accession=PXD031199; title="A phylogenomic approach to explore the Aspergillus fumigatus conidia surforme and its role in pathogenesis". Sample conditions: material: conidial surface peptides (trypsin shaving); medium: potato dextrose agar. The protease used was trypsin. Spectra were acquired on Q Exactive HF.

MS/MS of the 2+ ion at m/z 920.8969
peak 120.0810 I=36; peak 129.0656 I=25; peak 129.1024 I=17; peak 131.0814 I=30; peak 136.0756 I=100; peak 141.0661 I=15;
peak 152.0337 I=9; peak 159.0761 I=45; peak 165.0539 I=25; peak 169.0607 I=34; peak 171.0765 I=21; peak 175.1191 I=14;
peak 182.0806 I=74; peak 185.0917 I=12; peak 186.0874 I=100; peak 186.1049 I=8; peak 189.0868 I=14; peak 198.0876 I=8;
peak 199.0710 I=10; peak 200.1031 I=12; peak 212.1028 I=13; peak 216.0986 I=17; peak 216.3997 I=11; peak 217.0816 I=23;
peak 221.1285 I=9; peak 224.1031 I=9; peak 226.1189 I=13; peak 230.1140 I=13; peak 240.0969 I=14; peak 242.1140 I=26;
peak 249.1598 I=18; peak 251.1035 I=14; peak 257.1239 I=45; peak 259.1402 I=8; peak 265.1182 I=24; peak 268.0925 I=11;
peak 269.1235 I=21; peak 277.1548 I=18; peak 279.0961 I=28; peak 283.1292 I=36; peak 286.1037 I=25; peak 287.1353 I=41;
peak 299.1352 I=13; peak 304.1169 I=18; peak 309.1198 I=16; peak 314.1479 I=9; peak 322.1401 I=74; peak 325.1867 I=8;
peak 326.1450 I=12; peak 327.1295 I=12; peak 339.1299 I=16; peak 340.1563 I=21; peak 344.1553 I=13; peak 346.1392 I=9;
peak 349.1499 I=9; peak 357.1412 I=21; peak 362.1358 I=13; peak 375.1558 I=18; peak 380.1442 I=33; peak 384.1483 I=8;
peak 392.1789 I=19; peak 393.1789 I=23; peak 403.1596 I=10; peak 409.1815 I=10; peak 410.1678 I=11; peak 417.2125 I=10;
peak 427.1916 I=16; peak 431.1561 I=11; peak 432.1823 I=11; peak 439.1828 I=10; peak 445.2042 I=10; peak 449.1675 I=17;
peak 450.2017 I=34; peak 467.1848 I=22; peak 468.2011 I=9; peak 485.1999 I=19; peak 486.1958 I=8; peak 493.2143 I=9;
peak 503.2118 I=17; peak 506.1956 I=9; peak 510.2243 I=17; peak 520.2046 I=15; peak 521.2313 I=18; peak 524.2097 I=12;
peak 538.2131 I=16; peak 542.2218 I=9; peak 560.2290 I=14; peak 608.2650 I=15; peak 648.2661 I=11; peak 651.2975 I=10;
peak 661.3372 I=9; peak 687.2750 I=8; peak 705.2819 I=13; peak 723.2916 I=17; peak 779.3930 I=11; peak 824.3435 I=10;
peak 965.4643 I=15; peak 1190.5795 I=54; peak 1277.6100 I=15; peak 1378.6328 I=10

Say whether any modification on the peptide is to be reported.
None.

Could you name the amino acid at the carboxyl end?
Y (tyrosine).

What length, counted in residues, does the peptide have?
Number of residues: 18.

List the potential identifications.
1. GQASTDYIYDTSAGAGTY (confident, 99%)

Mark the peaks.
y1 (182.0806) | y2 (283.1292) | y5 (468.2011) | b2 (186.0874) | b3 (257.1239) | b4 (344.1553) | b5 (445.2042) | b6 (560.2290) | b7 (723.2916) | y2-H2O (265.1182) | y3-H2O (322.1401) | y4-H2O (393.1789) | y5-H2O (450.2017) | y6-H2O (521.2313) | y7-H2O (608.2650) | y9-H2O (824.3435) | b2-NH3 (169.0607) | b3-NH3 (240.0969) | b4-H2O (326.1450) | b4-NH3 (327.1295) | b5-H2O (427.1916) | b6-H2O (542.2218) | b7-H2O (705.2819) | SAG-H2O internal (198.0876) | AGA internal (200.1031) | AGT-H2O internal (212.1028) | SAG internal (216.0986) | AGT internal (230.1140) | QAS-H2O internal (269.1235) | QAS internal (287.1353) | TDY-H2O internal (362.1358) | TDY internal (380.1442) | DYI internal (392.1789) | imm Y (136.0756)

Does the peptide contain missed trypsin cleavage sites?
Zero missed sites.

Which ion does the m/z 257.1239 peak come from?
m/z 257.1239 is assigned as b3, that is, the first 3 residues (GQA), charge 1+.

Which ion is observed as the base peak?
mz=186.0874; ion=b2; description=the first 2 residues (GQ), charge 1+

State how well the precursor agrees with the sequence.
Using the theoretical m/z of 920.8972, one obtains an error of -0.4 ppm.